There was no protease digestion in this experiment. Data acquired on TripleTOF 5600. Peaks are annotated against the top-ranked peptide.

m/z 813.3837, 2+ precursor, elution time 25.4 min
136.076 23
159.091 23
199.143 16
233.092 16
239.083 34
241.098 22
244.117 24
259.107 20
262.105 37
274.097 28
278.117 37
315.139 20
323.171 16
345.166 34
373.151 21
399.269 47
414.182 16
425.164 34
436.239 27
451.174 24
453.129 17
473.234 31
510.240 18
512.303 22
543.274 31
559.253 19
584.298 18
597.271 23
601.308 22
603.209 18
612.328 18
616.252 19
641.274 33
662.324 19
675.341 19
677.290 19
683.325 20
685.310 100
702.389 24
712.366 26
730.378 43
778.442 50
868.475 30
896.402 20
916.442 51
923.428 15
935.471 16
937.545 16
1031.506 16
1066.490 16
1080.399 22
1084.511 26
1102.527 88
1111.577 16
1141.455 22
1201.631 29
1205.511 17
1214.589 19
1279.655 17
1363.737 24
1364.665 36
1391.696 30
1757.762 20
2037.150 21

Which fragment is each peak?
136.076 (imm(Y)) | 159.091 (imm(W)) | 262.105 (y(2)) | 345.166 (b(3)) | 373.151 (internal ADW) | 425.164 (y(3)) | 473.234 (b(4)) | 601.308 (b(11) 2+) | 702.389 (a(7)) | 712.366 (b(7)-H2O) | 730.378 (b(7)) | 896.402 (y(7)) | 916.442 (b(9)) | 1066.490 (y(9)) | 1084.511 (b(10)-H2O) | 1102.527 (b(10)) | 1201.631 (b(11)) | 1364.665 (b(12))

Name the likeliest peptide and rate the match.
DKTQSAVADWVYNE 99%

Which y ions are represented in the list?
y2, y3, y7 and y9.

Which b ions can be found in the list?
b3, b4, b7, b9, b10, b11 and b12.

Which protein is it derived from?
Toll-like receptor 9 (TLR9, Q9NR96), residues 877 to 890.

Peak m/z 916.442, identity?
m/z: 916.442 | Ion: b(9) | Description: the first 9 residues (DKTQSAVAD), charge 1+